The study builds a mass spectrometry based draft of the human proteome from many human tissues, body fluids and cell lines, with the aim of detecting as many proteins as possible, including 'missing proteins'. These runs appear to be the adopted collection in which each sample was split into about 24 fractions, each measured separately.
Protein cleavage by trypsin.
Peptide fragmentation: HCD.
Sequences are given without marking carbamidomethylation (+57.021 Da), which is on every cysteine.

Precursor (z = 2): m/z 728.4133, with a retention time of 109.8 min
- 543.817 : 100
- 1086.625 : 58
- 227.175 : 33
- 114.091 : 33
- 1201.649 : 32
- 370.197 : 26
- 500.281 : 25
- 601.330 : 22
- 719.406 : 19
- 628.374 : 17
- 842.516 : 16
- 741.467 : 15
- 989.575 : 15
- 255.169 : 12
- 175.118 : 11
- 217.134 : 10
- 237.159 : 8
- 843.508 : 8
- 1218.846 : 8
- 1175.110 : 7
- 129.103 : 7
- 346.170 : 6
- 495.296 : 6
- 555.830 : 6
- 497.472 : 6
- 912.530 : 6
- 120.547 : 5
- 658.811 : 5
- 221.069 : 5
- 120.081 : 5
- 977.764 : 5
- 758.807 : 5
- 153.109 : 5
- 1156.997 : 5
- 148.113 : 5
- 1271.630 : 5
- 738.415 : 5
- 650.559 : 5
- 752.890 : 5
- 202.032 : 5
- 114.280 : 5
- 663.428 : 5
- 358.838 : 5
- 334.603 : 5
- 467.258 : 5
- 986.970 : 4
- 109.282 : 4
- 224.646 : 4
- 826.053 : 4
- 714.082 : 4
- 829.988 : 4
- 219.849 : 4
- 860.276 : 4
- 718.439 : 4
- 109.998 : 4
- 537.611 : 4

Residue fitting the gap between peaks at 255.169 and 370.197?
Spacing 115.028 -> aspartate (D), residue mass 115.027.

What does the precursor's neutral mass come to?
1454.812 Da, which is the difference m/z − 1.00728 multiplied by 2.

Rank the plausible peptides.
1) (+42.01)-VLDPFTIKPLDR (confident)

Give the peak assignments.
114.091 → a(1)
120.081 → F immonium
175.118 → y(1)
227.175 → a(2)
237.159 → b(2)-H2O
255.169 → b(2)
370.197 → b(3)
495.296 → y(8)++
500.281 → y(4)
543.817 → y(9)++
601.330 → y(10)++
628.374 → y(5)
719.406 → prec-H2O++
741.467 → y(6)
842.516 → y(7)
989.575 → y(8)
1086.625 → y(9)
1201.649 → y(10)

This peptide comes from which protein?
Transketolase (TKT, P29401), residues 531 to 542.

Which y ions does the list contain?
y1, y4, y5, y6, y7, y8, y9 and y10.